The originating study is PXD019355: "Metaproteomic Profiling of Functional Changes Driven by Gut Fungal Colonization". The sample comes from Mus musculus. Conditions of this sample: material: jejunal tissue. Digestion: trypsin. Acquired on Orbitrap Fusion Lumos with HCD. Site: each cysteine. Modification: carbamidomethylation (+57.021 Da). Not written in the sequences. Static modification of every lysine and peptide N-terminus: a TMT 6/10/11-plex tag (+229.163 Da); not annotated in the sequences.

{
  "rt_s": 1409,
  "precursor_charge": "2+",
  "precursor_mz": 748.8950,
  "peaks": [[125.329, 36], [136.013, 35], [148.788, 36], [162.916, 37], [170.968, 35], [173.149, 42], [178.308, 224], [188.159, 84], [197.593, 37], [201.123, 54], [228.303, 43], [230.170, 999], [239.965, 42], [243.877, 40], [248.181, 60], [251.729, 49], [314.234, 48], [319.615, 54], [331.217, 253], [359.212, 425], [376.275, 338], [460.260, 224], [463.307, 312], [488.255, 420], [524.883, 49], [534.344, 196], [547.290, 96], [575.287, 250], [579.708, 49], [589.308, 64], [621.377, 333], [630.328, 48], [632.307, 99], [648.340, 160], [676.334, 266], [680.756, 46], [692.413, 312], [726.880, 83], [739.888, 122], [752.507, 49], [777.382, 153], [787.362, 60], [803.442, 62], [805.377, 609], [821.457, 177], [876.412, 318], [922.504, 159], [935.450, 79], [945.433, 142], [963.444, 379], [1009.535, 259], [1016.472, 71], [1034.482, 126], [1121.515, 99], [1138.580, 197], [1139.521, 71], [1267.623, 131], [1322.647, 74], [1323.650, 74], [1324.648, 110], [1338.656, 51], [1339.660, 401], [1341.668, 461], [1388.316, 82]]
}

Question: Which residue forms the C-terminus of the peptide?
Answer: K, that is, lysine.

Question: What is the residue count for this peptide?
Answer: Residue count: 10.

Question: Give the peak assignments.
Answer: [(376.275, "y1+"), (463.307, "y2+"), (534.344, "y3+"), (621.377, "y4+"), (692.413, "y5+"), (821.457, "y6+"), (922.504, "y7+"), (1009.535, "y8+"), (1138.580, "y9+"), (359.212, "b1+"), (488.255, "b2+"), (575.287, "b3+"), (676.334, "b4+"), (805.377, "b5+"), (876.412, "b6+"), (963.444, "b7+"), (1034.482, "b8+"), (1121.515, "b9+"), (803.442, "y6-H2O+"), (787.362, "b5-H2O+"), (945.433, "b7-H2O+"), (1016.472, "b8-H2O+"), (331.217, "a1+"), (460.260, "a2+"), (547.290, "a3+"), (648.340, "a4+"), (777.382, "a5+"), (935.450, "a7+"), (739.888, "parent-H2O++"), (230.170, "intact tag")]

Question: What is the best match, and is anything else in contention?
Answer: EESTEASASK (prob. 99%)

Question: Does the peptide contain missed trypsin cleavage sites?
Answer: None present.

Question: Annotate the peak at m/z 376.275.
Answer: m/z 376.275 represents y1+, namely the last residue (K), charge 1+.

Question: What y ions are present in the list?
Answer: y1, y2, y3, y4, y5, y6, y7, y8 and y9.

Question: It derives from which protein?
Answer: Signal peptide peptidase (Hm13, Q9D8V0), residues 362 to 371 (other genes whose proteins hold it: 1).